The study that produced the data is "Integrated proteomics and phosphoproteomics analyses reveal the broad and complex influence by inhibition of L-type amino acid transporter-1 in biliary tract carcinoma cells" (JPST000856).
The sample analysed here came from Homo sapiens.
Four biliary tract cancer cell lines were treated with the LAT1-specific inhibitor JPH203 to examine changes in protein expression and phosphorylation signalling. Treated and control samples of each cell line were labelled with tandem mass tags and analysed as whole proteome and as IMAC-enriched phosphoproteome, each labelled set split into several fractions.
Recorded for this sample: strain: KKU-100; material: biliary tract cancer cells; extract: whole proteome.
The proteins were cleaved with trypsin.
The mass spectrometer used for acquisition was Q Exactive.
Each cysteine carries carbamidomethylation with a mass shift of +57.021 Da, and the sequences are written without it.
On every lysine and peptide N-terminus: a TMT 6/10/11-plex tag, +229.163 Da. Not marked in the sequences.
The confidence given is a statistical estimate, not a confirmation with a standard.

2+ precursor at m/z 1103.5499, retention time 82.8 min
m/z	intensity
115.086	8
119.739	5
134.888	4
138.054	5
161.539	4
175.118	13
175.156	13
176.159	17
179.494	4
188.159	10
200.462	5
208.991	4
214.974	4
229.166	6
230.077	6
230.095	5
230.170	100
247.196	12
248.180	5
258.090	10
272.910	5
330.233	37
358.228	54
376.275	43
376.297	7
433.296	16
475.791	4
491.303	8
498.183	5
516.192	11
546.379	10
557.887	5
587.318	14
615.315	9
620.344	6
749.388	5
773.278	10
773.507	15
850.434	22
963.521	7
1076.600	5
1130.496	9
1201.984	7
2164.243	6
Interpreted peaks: y1+ +K 376.275, y2+ +D 491.303, y3+ +E 620.344, y4+ +E 749.388, y5+ +T 850.434, y6+ +I 963.521, y7+ +I 1076.600, b1+ +Q 358.228, b3+ +PC 615.315, b8+ 1130.496, a1+ 330.233, a3+ 587.318, int. PSESD 516.192, whole tag 230.170
Proposed peptide: QPCPSESDIITEEDK
Certainty: firm
Alternatives: -
Formula: C87[13C]8H154N20[15N]2O35S
Bond coverage: 9 of 14
Protein match: PC4 and SFRS1-interacting protein (PSIP1, O75475)
Taxon: Homo sapiens
Neutral mass: 2205.085 Da
Order not shown by the fragments: P2-C3, P4-D8